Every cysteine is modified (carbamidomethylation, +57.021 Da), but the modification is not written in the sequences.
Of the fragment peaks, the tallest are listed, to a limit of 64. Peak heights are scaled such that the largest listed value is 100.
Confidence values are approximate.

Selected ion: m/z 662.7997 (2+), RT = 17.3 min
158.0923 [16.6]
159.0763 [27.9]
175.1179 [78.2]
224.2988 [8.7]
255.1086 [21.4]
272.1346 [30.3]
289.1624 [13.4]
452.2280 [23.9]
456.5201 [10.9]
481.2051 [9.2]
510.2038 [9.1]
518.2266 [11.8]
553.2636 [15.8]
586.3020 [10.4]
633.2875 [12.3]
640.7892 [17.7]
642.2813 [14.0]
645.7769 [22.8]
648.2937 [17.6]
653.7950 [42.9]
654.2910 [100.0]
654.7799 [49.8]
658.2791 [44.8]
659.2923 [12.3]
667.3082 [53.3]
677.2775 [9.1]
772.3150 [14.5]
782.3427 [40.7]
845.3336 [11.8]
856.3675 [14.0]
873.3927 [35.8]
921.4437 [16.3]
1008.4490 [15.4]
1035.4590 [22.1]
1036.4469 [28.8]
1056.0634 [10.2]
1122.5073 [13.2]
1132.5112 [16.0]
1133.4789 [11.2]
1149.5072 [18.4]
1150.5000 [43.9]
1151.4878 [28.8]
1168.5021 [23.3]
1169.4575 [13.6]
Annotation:
m/z 175.1179: y1
m/z 289.1624: y2
m/z 452.2280: y3
m/z 553.2636: y4
m/z 667.3082: y5
m/z 782.3427: y6
m/z 159.0763: b2
m/z 272.1346: b5^2+
m/z 658.2791: b6
m/z 873.3927: b8
m/z 1036.4469: b9
m/z 1150.5000: b10
m/z 158.0923: y1-NH3
m/z 1035.4590: y8-NH3
m/z 518.2266: y8-NH3^2+
m/z 1149.5072: y9-NH3
m/z 255.1086: b3-H2O
m/z 856.3675: b8-NH3
m/z 510.2038: b9-NH3^2+
m/z 1133.4789: b10-NH3
m/z 1008.4490: a9
m/z 653.7950: precursor-H2O^2+
m/z 654.2910: precursor-NH3^2+
First choice: SANNRDNTYNR
Reliability: firm, 99%
Other candidates: none
Mods: none
Formula: C51H81N21O21
Theoretical neutral mass: 1323.5916 Da
Precursor error: -5.1 ppm
Explained intensity: 68%
Bonds covered: 7 of 10
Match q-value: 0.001
Source protein: Fibrinogen alpha chain (FGA, P02671)
Location: 119-129
Neutral mass: 1323.585 Da
Peptide ends: one end was not made by the enzyme
Order taken from the database: S1-A2, N3-R5

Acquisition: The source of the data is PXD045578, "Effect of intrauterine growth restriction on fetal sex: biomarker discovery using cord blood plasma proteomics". Organism: Homo sapiens. Recorded for this sample: material: cord blood plasma. The protease used was trypsin. Measured on Orbitrap Fusion Lumos (HCD).